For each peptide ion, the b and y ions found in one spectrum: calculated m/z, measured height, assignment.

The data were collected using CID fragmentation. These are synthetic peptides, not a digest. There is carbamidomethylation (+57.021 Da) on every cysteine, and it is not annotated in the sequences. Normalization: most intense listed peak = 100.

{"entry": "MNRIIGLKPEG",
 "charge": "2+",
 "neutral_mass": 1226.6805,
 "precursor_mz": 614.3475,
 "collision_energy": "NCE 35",
 "ions": [[926.560,100,"b8"],[826.503,2,"y8"],[798.465,30,"b7"],[713.419,2,"y7"],[685.381,3,"b6"],[628.360,9,"b5"],[600.335,6,"y6"],[576.832,9,"b10 2+"],[548.827,1,"y10 2+"],[543.314,2,"y5"],[515.276,5,"b4"],[512.310,12,"b9 2+"],[491.806,2,"y9 2+"],[463.784,2,"b8 2+"],[430.230,13,"y4"],[402.192,3,"b3"],[302.135,36,"y3"],[272.160,1,"y5 2+"]]}

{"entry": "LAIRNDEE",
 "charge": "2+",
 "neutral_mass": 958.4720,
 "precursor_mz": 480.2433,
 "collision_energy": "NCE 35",
 "ions": [[846.395,12,"y7"],[812.426,100,"b7"],[775.358,89,"y6"],[683.383,28,"b6"],[662.274,33,"y5"],[568.357,6,"b5"],[506.173,5,"y4"],[454.314,19,"b4"],[423.701,9,"y7 2+"],[406.717,41,"b7 2+"],[392.130,4,"y3"],[388.183,11,"y6 2+"],[342.195,6,"b6 2+"],[298.213,4,"b3"],[277.103,5,"y2"],[185.128,32,"b2"],[148.060,27,"y1"]]}

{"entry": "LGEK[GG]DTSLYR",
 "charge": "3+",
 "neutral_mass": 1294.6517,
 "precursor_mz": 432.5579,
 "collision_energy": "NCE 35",
 "ions": [[845.400,5,"b7"],[758.368,11,"b6"],[754.373,2,"y6"],[657.320,17,"b5"],[639.346,15,"y5"],[591.791,82,"y9 2+"],[563.280,22,"y8 2+"],[561.277,8,"b9 2+"],[542.293,11,"b4"],[538.298,95,"y4"],[498.759,10,"y7 2+"],[479.746,26,"b8 2+"],[451.266,100,"y3"],[423.204,79,"b7 2+"],[379.688,68,"b6 2+"],[338.182,99,"y2"],[329.164,25,"b5 2+"],[320.177,23,"y5 2+"],[300.155,10,"b3"],[271.650,6,"b4 2+"],[269.653,24,"y4 2+"],[226.137,14,"y3 2+"],[175.119,8,"y1"],[171.113,9,"b2"],[169.595,1,"y2 2+"]]}

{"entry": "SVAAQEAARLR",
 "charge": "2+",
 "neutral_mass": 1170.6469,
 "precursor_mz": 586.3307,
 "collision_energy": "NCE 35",
 "ions": [[997.543,94,"b10"],[985.554,14,"y9"],[914.517,13,"y8"],[884.458,70,"b9"],[843.480,23,"y7"],[728.357,3,"b8"],[715.421,31,"y6"],[657.320,1,"b7"],[542.815,11,"y10 2+"],[515.341,21,"y4"],[499.275,13,"b10 2+"],[493.281,100,"y9 2+"],[457.762,59,"y8 2+"],[457.241,6,"b5"],[444.304,10,"y3"],[442.733,10,"b9 2+"],[422.243,25,"y7 2+"],[358.214,7,"y6 2+"],[329.182,34,"b4"],[288.203,39,"y2"],[258.145,80,"b3"],[187.108,49,"b2"],[175.119,30,"y1"]]}

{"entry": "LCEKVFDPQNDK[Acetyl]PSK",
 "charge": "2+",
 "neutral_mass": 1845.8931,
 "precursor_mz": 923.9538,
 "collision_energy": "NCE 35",
 "ions": [[1516.710,9,"b12"],[1444.743,1,"y12"],[1346.604,13,"b11"],[1316.648,10,"y11"],[1231.578,2,"b10"],[1217.580,23,"y10"],[1117.535,2,"b9"],[1070.511,15,"y9"],[955.484,100,"y8"],[892.423,82,"b7"],[867.412,2,"y14 2+"],[858.432,1,"y7"],[787.396,5,"y13 2+"],[777.396,12,"b6"],[730.373,3,"y6"],[722.875,6,"y12 2+"],[630.328,14,"b5"],[616.330,2,"y5"],[531.260,5,"b4"],[501.303,15,"y4"],[403.165,4,"b3"],[331.198,6,"y3"]]}

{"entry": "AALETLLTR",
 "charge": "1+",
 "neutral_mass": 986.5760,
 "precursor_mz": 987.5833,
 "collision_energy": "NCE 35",
 "ions": [[916.546,8,"y8"],[845.509,8,"y7"],[813.472,7,"b8"],[732.425,6,"y6"],[712.424,11,"b7"],[603.382,100,"y5"],[599.340,17,"b6"],[502.335,7,"y4"],[486.256,9,"b5"],[389.251,3,"y3"],[385.208,4,"b4"]]}

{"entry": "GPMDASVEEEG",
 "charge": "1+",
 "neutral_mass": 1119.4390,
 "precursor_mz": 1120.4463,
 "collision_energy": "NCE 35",
 "ions": [[1045.414,100,"b10"],[966.372,2,"y9"],[916.372,49,"b9"],[835.332,5,"y8"],[787.329,28,"b8"],[720.305,6,"y7"],[658.286,22,"b7"],[649.268,6,"y6"],[562.235,2,"y5"],[559.218,5,"b6"],[472.186,10,"b5"],[463.167,2,"y4"],[401.149,10,"b4"]]}

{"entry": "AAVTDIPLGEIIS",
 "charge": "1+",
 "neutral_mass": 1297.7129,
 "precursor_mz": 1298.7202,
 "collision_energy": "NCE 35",
 "ions": [[1193.678,100,"b12"],[1156.646,3,"y11"],[1080.594,92,"b11"],[1057.578,4,"y10"],[967.509,38,"b10"],[841.503,6,"y8"],[838.467,5,"b9"],[781.445,7,"b8"],[728.419,87,"y7"],[668.361,2,"b7"],[571.309,6,"b6"]]}